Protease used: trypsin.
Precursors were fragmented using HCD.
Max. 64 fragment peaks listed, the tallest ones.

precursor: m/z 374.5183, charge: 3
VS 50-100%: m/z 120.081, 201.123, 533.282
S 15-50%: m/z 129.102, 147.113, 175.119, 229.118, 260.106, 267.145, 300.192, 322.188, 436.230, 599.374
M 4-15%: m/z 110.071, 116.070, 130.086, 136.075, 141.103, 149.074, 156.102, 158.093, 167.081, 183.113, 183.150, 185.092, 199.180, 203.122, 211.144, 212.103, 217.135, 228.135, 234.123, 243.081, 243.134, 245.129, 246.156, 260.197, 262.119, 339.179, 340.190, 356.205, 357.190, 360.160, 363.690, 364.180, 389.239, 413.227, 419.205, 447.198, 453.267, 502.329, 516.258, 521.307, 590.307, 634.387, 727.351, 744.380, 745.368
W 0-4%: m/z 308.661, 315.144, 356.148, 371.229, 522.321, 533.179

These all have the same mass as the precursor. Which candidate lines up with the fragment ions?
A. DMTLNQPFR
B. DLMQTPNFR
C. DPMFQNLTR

Chosen: B (DLMQTPNFR). Matched ions (b and y): 2 for A, 7 for B and 1 for C.

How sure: almost certain
Fragment ions:
imm F: 120.08
y1-NH3: 158.09
y1: 175.12
a2: 201.12
PN internal: 212.10
b2: 229.12
NF-CO internal: 234.12
MQ internal: 260.11
NF internal: 262.12
y4++: 267.15
y5-H2O++: 308.66
y2: 322.19
b3: 360.16
y3-NH3: 419.21
y3: 436.23
y4-NH3: 516.26
y4: 533.28
y6-H2O: 744.38
y6-NH3: 745.37